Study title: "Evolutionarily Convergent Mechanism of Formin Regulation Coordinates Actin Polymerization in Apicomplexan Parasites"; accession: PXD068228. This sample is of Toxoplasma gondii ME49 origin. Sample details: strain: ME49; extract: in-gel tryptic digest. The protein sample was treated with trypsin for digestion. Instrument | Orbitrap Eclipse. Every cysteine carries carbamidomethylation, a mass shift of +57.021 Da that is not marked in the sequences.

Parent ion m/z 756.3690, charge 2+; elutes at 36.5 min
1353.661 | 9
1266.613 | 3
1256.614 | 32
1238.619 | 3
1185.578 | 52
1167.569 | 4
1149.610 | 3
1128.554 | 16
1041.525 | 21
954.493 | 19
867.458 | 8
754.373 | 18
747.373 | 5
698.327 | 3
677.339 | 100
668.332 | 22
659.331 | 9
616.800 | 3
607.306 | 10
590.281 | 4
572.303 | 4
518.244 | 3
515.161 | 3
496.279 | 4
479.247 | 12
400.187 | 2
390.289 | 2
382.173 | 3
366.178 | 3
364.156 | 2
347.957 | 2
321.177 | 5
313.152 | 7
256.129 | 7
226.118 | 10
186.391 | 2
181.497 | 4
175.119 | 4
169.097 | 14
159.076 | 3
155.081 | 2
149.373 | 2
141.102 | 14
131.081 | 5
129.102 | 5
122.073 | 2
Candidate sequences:
* SAPAGSSSLFQGTSSK 99%
Modifications: none; Chemical formula: C63H102N18O25; Mass error: -1.9 ppm; From protein: DNA topoisomerase 2 (TGME49_312230, S8ERM4)
Peak identities: 129.102 y_1-H2O, 131.081 a_2, 141.102 int AP-CO, 159.076 b_2, 169.097 int AP, 226.118 int PAG, 256.129 b_3, 313.152 int PAGS, 321.177 y_3, 366.178 b_5-H2O, 479.247 y_5, 590.281 y_6-NH3, 607.306 y_6, 668.332 y_14-H2O^2, 677.339 y_14^2, 747.373 prec-H2O^2, 754.373 y_7, 867.458 y_8, 954.493 y_9, 1041.525 y_10, 1128.554 y_11, 1167.569 y_12-H2O, 1185.578 y_12, 1256.614 y_13, 1353.661 y_14